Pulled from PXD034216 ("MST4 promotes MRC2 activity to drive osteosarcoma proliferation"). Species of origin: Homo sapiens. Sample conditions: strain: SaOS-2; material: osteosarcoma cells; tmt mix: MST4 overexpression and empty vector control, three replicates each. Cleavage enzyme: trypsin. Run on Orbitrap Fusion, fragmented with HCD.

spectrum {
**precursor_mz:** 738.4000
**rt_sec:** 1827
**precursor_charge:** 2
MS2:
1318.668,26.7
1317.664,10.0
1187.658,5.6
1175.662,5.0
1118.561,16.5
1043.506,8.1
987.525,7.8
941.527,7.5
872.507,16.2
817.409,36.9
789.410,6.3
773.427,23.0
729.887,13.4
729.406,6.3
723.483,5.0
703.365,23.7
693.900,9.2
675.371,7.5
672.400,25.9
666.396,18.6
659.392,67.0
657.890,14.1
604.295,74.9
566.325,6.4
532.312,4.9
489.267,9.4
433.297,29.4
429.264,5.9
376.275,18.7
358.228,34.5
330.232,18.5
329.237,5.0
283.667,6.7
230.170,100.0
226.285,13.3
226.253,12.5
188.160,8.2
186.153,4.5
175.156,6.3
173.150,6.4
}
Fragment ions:
- cleaved tag, 230.17
- a_1, 330.23
- b_1, 358.23
- y_1, 376.28
- y_2, 433.30
- b_2, 489.27
- b_3, 604.30
- y_4, 659.39
- a_4, 675.37
- b_4, 703.37
- precursor-H2O++, 729.41
- precursor-NH3++, 729.89
- y_5, 773.43
- a_5, 789.41
- b_5, 817.41
- y_6, 872.51
- y_7, 987.53
- b_7, 1043.51
- y_8, 1118.56
Call: (+229.16)-QMDVNPEGK(+229.16) [very strong, 99%]
Monoisotopic mass: 1474.7856 Da
Mass error: -0.1 ppm
Bond coverage: 7 of 8
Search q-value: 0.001
Protein: Epidermal growth factor receptor (EGFR, P00533)
Species: Homo sapiens
Precursor neutral mass: 1474.785 Da